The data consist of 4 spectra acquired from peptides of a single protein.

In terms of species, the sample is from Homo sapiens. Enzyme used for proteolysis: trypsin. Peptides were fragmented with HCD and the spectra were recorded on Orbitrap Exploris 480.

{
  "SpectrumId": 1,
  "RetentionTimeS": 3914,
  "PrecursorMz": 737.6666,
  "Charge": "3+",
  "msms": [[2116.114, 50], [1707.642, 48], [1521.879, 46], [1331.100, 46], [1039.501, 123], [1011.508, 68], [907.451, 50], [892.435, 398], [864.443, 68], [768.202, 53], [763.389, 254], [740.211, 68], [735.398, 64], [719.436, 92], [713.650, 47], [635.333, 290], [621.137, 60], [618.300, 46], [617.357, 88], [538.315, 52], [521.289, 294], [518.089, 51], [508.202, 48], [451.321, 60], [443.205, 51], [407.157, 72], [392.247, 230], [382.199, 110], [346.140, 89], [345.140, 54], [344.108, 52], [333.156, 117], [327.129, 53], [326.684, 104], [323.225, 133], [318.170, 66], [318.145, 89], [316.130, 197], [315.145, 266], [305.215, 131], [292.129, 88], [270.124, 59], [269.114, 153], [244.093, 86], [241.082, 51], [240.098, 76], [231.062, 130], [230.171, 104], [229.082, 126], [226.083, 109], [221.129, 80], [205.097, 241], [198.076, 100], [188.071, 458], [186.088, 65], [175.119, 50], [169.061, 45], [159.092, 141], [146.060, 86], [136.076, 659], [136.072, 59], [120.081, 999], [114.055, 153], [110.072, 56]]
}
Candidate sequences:
1) (tmtpro)-SENQEFYQDTFGQQW - secure, 99%
Interpreted peaks: [(120.08, "immonium F"), (136.08, "immonium Y"), (159.09, "immonium W"), (186.09, "int GQ"), (205.10, "y1"), (226.08, "int EN-H2O"), (244.09, "int EN"), (292.13, "int YQ"), (305.22, "whole tag"), (315.15, "y2-H2O"), (316.13, "y2-NH3"), (327.13, "int QDT-H2O"), (333.16, "y2"), (345.14, "int QDT"), (392.25, "b1"), (407.16, "int YQD"), (443.21, "y3-H2O"), (508.20, "int YQDT"), (521.29, "b2"), (618.30, "b3-NH3"), (635.33, "b3"), (735.40, "a4"), (763.39, "b4"), (864.44, "a5"), (892.44, "b5"), (1011.51, "a6"), (1039.50, "b6")]

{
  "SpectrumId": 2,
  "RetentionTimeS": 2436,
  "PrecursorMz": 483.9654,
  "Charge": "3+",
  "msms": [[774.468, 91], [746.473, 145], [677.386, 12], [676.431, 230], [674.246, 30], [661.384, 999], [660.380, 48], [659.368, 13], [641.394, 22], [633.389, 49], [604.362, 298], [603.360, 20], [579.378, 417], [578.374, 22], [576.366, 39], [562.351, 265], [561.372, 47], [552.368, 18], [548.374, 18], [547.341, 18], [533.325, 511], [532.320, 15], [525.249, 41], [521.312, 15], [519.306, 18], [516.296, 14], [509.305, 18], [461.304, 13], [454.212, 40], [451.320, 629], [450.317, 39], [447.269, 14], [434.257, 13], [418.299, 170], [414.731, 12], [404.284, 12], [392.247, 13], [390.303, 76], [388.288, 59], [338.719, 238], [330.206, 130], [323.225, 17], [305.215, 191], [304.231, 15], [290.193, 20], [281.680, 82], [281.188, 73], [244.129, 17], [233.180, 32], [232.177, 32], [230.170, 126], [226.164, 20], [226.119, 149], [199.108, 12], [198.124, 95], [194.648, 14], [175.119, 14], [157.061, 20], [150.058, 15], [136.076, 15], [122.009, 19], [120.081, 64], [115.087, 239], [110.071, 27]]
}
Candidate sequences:
1) (tmtpro)-LDAGLPQK(tmtpro) - secure, 99%
Interpreted peaks: [(198.12, "int PQ-CO"), (226.12, "int PQ"), (226.16, "y1++"), (281.68, "y2-NH3++"), (290.19, "y2++"), (305.22, "whole tag"), (330.21, "y3-NH3++"), (338.72, "y3++"), (390.30, "a1"), (418.30, "b1"), (451.32, "y1"), (533.33, "b2"), (561.37, "y2-H2O"), (562.35, "y2-NH3"), (576.37, "a3"), (579.38, "y2"), (604.36, "b3"), (633.39, "a4"), (661.38, "b4"), (676.43, "y3"), (746.47, "a5"), (774.47, "b5")]

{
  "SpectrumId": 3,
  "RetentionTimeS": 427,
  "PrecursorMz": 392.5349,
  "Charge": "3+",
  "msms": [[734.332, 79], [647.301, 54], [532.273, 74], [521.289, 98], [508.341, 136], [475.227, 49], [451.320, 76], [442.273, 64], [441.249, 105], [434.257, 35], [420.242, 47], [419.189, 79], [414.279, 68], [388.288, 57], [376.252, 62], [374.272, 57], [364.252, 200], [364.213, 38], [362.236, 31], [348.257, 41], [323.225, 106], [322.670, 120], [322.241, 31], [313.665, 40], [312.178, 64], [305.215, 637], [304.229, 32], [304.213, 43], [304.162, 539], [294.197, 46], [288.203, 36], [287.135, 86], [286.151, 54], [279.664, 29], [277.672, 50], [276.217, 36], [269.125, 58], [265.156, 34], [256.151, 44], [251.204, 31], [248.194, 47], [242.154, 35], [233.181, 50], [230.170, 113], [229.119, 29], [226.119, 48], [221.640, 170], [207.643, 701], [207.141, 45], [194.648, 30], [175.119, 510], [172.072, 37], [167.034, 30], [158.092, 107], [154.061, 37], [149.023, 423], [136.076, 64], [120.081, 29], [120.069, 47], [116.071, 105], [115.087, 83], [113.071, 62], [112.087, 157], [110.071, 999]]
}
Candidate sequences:
1) (tmtpro)-HSDLDER - secure, 99%
Interpreted peaks: [(110.07, "immonium H"), (112.09, "immonium R-NH3"), (158.09, "y1-NH3"), (175.12, "y1"), (221.64, "b1++"), (229.12, "int DL"), (256.15, "b2-H2O++"), (265.16, "b2++"), (286.15, "y2-H2O"), (287.14, "y2-NH3"), (304.16, "y2"), (305.22, "whole tag"), (313.67, "b3-H2O++"), (322.67, "b3++"), (414.28, "a1"), (419.19, "y3"), (442.27, "b1"), (532.27, "y4"), (647.30, "y5"), (734.33, "y6")]

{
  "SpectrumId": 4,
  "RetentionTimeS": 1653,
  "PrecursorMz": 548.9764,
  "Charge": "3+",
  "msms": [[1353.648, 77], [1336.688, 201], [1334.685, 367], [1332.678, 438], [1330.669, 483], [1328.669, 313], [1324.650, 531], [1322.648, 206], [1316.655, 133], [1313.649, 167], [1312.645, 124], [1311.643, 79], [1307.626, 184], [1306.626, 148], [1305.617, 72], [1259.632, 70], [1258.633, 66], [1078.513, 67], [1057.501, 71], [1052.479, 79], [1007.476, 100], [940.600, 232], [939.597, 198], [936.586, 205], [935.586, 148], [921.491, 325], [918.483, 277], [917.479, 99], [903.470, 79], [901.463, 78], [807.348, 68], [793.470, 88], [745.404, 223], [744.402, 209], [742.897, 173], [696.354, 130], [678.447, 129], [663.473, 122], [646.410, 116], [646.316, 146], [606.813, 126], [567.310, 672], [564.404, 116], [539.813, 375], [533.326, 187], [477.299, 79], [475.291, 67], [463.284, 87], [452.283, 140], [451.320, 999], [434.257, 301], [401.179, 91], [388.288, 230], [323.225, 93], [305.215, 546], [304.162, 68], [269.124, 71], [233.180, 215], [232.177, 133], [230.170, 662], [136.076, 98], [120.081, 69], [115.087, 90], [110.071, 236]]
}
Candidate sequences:
1) (tmtpro)-FDERDGAVK(tmtpro) - secure, 99%
Interpreted peaks: [(120.08, "immonium F"), (305.22, "whole tag"), (401.18, "int DER"), (451.32, "y1"), (452.28, "b1"), (475.29, "y6++"), (539.81, "y7++"), (567.31, "b2"), (678.45, "y4"), (696.35, "b3"), (793.47, "y5"), (1007.48, "b6-NH3"), (1078.51, "b7-NH3")]

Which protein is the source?
Heterogeneous nuclear ribonucleoprotein Q (SYNCRIP, O60506).

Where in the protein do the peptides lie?
LDAGLPQK (31-38), HSDLDER (54-60), FDERDGAVK (378-386), SENQEFYQDTFGQQW (608-622).

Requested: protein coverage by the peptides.
39 of 623 residues; coverage 6%.